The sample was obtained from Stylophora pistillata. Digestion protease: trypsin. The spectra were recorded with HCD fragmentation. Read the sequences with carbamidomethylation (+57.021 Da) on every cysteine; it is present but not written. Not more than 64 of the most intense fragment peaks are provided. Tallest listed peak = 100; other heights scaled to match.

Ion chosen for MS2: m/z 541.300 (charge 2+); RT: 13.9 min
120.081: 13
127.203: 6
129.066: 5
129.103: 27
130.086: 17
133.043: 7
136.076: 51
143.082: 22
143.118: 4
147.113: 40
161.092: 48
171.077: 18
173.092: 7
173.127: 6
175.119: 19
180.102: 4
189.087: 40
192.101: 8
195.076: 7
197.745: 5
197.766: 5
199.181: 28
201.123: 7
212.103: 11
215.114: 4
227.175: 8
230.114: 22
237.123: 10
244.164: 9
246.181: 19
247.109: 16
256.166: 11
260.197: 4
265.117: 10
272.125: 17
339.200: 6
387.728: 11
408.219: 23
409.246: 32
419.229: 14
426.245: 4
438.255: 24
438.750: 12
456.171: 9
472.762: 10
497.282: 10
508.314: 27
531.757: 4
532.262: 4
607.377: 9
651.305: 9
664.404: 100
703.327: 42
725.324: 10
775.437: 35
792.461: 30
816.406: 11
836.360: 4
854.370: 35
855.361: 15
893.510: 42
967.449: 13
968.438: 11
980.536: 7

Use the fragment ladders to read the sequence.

Neutral precursor mass: 1080.585 Da, from m/z 541.300 at charge 2+.

y ladder, read from the C-terminal end, beginning with water plus a proton (19.018):
y1 147.113: +128.095 = K
y2 246.181: +99.068 = V
y3 409.246: +163.065 = Y
y4 508.314: +99.068 = V
y5 607.377: +99.063 = V
y6 664.404: +57.027 = G
y7 792.461: +128.057 = Q
y8 893.510: +101.049 = T
y9 980.536: +87.026 = S
Last y ion to MH+: 101.06 = T

Peptide matched to the spectrum: TSTQGVVYVK, computed mass 1080.582 Da.

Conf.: 99%
Marked peaks:
m/z 664.404: y6
m/z 136.076: immonium Y
m/z 161.092: a2
m/z 893.510: y8
m/z 189.087: b2
m/z 147.113: y1
m/z 775.437: y7-NH3
m/z 409.246: y3
m/z 792.461: y7
m/z 508.314: y4
m/z 129.103: y1-H2O
m/z 438.255: y8-H2O++
m/z 230.114: TQ internal
m/z 246.181: y2
m/z 171.077: b2-H2O
m/z 130.086: y1-NH3
m/z 272.125: b3-H2O
m/z 419.229: GVVY internal
m/z 438.750: y8-NH3++
m/z 212.103: TQ-H2O internal
m/z 256.166: GVV internal
m/z 607.377: y5
m/z 980.536: y9